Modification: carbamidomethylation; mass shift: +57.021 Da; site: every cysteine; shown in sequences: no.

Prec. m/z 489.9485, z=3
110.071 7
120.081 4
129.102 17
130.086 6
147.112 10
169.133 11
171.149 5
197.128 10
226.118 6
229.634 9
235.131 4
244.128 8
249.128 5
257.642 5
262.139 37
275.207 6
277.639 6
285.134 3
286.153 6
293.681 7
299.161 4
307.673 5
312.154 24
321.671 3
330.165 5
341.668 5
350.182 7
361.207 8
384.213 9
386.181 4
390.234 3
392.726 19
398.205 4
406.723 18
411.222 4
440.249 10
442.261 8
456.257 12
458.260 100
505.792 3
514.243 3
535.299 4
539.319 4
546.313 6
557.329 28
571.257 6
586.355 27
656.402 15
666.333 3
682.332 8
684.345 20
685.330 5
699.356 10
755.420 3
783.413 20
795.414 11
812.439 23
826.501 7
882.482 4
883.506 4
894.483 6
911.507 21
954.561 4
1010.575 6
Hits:
* KTFHGAGLVVPVDK (0.99)
Modified residues: none
Molecular formula: C68H110N18O18
Calculated mass: 1466.8245 Da
Precursor error: -0.6 ppm
Source protein: Histone PARylation factor 1 (HPF1, Q9NWY4)
Protein's organism: Homo sapiens
Neutral mass: 1466.824 Da
Residues whose order the peaks leave open: K1-F3
Peak annotations:
* 110.071 = imm(H)
* 120.081 = imm(F)
* 129.102 = y1-H2O
* 130.086 = y1-NH3
* 147.112 = y1
* 169.133 = VP-CO internal
* 197.128 = VP internal
* 229.634 = y4(2+)
* 244.128 = y2-H2O
* 249.128 = b4-NH3(2+)
* 257.642 = b4(2+)
* 262.139 = y2
* 277.639 = b5-NH3(2+)
* 285.134 = FH internal
* 286.153 = b5(2+)
* 312.154 = PVD internal
* 321.671 = b6(2+)
* 341.668 = b7-NH3(2+)
* 350.182 = b7(2+)
* 361.207 = y3
* 386.181 = TFH internal
* 406.723 = b8(2+)
* 411.222 = VPVD internal
* 440.249 = y4-H2O
* 456.257 = b9(2+)
* 458.260 = y4
* 505.792 = b10(2+)
* 539.319 = y5-H2O
* 546.313 = y11(2+)
* 557.329 = y5
* 656.402 = y6
* 682.332 = b7-NH3
* 699.356 = b7
* 795.414 = b8-NH3
* 812.439 = b8
* 826.501 = y8
* 894.483 = b9-NH3
* 911.507 = b9
* 954.561 = y10
* 1010.575 = b10

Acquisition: The sample originates from Homo sapiens. Acquired with HCD fragmentation.